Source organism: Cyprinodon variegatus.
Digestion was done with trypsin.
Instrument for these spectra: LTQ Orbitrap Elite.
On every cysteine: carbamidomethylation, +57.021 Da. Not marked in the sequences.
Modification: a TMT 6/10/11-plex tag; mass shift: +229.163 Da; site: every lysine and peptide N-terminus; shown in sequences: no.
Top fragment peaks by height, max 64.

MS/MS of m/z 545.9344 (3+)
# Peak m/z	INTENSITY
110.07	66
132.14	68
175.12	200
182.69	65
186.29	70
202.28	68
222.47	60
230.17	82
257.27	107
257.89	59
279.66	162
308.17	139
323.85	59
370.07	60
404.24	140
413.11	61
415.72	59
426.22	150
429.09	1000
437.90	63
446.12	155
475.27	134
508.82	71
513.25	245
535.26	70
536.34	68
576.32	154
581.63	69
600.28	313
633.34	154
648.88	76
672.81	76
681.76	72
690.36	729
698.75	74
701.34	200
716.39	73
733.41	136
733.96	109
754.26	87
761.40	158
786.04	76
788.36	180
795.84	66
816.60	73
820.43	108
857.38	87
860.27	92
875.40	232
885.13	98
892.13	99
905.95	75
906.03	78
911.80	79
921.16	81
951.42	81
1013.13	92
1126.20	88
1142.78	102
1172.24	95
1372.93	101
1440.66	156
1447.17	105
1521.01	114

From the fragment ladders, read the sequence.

Precursor neutral mass is 1634.781 Da (m/z 545.9344, charge state 3+).

Take water plus a proton (19.018) as the start and read the y series from the C-terminus:
y1 175.12: +156.10 = R
y? 426.22: +251.10 = a mass that would fit H + N
y? 513.25: +87.03 = S
y? 600.28: +87.03 = S
y? 701.34: +101.06 = T
y? 788.36: +87.02 = S
y? 875.40: +87.04 = S
Last y ion to MH+: 760.39 = an unresolved gap

Starting from a proton (1.007), the b series reads from the N-terminus:
b2 404.24: +403.23 = tentatively S + S, after taking off the terminal +229.16
b3 475.27: +71.03 = A
b4 576.32: +101.05 = T
b5 633.34: +57.02 = G
b6 690.36: +57.02 = G
b7 761.40: +71.04 = A

From these steps alone: {403.23}ATGGASSTSS{251.10}R.

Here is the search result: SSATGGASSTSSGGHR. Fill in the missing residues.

403.23 Da is (tmt)-SS, whose residues add up to 403.227.
251.10 Da is GGH, whose residues add up to 251.102.
Whole peptide: calculated 1634.781 Da, measured 1634.781.

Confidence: 0.99
What each peak is:
immonium H 110.07
y1 175.12
tag ion 230.17
b2 404.24
y4 426.22
b3 475.27
y5 513.25
b4 576.32
y6 600.28
b5 633.34
b6 690.36
y7 701.34
a7 733.41
b7 761.40
y8 788.36
y9-H2O 857.38
y9 875.40